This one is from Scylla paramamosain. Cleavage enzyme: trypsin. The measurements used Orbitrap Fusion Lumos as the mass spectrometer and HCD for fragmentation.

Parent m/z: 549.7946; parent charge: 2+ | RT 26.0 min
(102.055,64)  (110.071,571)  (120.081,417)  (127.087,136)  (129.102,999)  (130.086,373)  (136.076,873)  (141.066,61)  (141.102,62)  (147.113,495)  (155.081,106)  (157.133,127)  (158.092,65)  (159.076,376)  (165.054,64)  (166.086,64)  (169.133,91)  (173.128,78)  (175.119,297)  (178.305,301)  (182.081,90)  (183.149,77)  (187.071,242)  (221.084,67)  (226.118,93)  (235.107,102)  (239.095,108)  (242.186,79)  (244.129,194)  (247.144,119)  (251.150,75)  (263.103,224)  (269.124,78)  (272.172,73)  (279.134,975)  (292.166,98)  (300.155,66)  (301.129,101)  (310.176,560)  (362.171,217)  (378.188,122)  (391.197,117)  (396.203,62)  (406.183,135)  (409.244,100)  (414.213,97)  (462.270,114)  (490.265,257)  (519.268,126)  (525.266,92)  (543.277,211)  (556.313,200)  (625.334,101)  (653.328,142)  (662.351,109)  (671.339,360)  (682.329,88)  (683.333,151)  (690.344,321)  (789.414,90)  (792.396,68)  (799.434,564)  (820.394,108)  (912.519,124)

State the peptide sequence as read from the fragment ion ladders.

Since the precursor at m/z 549.7946 has charge 2+, its neutral mass is 1097.575 Da.

y series from the C-terminal end, starting value H2O + H+ (19.018):
y1 147.113: +128.095 = K
y2 310.176: +163.063 = Y
y3 409.244: +99.068 = V
y4 556.313: +147.069 = F
y5 671.339: +115.026 = D
y6 799.434: +128.095 = K
y7 912.519: +113.085 = L/I
MH+ exceeds the last y ion by 186.06, corresponding to possibly W, or A + D, or E + G

Reading the b ions from the N-terminus, with a proton (1.007) as the start:
b ion 187.071: +186.064 = possibly W, or A + D, or E + G
b ion 300.155: +113.084 = L/I
b ion 543.277: +243.122 = possibly D + K, or R + S
b ion 690.344: +147.067 = F
b ion 789.414: +99.070 = V
The gap from the last b ion to the whole peptide (MH+, less water) is 291.16, which corresponds to possibly K + Y

These steps get as far as <gap 186.064>LKDFVYK, leaving the gaps open. I and L are not distinguished.

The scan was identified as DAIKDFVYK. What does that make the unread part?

186.064 Da is DA, whose residues add up to 186.064.
The peptide's calculated mass is 1097.576 Da.

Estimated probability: 99%
Interpreted peaks: 120.081 [Imm-F]; 129.102 [y1-H2O]; 130.086 [y1-NH3]; 136.076 [Imm-Y]; 147.113 [y1]; 159.076 [a2]; 187.071 [b2]; 235.107 [internal-DF-CO]; 242.186 [internal-IK]; 244.129 [internal-KD]; 247.144 [internal-FV]; 263.103 [internal-DF]; 292.166 [y2-H2O]; 300.155 [b3]; 310.176 [y2]; 362.171 [internal-DFV]; 391.197 [internal-KDF]; 409.244 [y3]; 490.265 [internal-KDFV]; 525.266 [b5-H2O]; 543.277 [b5]; 556.313 [y4]; 653.328 [y5-H2O]; 662.351 [a6]; 671.339 [y5]; 690.344 [b6]; 789.414 [b7]; 799.434 [y6]; 912.519 [y7]